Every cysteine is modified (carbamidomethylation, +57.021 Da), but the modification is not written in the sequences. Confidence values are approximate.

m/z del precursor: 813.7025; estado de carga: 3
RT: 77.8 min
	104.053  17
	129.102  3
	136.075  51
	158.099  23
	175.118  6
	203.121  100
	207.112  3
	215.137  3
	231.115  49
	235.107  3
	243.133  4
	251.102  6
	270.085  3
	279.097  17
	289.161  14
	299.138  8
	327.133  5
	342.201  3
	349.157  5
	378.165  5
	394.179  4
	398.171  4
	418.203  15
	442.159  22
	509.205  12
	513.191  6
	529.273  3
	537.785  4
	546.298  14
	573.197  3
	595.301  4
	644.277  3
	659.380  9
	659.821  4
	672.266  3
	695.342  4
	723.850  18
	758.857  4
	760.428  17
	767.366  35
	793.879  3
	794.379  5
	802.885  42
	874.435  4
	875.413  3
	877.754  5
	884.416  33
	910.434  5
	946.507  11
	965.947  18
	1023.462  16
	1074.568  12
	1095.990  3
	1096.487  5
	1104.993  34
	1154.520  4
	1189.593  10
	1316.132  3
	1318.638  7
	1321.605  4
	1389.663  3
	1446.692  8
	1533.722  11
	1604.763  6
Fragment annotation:
175.118 → y1
289.161 → y2
418.203 → y3
546.298 → y4
659.380 → y5
760.428 → y6
946.507 → y7
1074.568 → y8
537.785 → y8^2
1189.593 → y9
595.301 → y9^2
1318.638 → y10
659.821 → y10^2
1389.663 → y11
695.342 → y11^2
1446.692 → y12
723.850 → y12^2
1533.722 → y13
767.366 → y13^2
1604.763 → y14
802.885 → y14^2
884.416 → y15^2
965.947 → y16^2
1023.462 → y17^2
1104.993 → y18^2
1154.520 → y19^2
231.115 → b2
394.179 → b3
509.205 → b4
672.266 → b5
529.273 → y4-NH3
758.857 → y13-NH3^2
793.879 → y14-H2O^2
875.413 → y15-H2O^2
1095.990 → y18-H2O^2
1096.487 → y18-NH3^2
203.121 → a2
644.277 → a5
207.112 → YA-CO internal
215.137 → TL internal
235.107 → YA internal
251.102 → YD-CO internal
279.097 → YD internal
299.138 → YY-CO internal
327.133 → YY internal
378.165 → VYD internal
398.171 → YYA internal
442.159 → YDY internal
104.053 → imm. M
136.075 → imm. Y
794.379 → y14-H2O^2+i
Candidate sequences:
#1 MVYDYYASGAEDQWTLKENR (prob. 99%)
Modified residues: none
Explained intensity: 91%
Backbone bonds with an ion: 19 of 19
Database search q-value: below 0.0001
Neutral mass: 2438.086 Da
Order taken from the database: none

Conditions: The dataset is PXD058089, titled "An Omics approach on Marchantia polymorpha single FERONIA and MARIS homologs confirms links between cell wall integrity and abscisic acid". The origin of the sample is Marchantia polymorpha. Conditions of this sample: run type: fraction series; material: thallus with rhizoids; pooled conditions: Tak-1, Tak-2, Mpfer-1, Mpmri-1; extract: strong cation exchange fractionation; fraction: SCX fraction 8. Enzymatic digestion was performed using trypsin. Recorded with HCD fragmentation (instrument: Q Exactive Plus).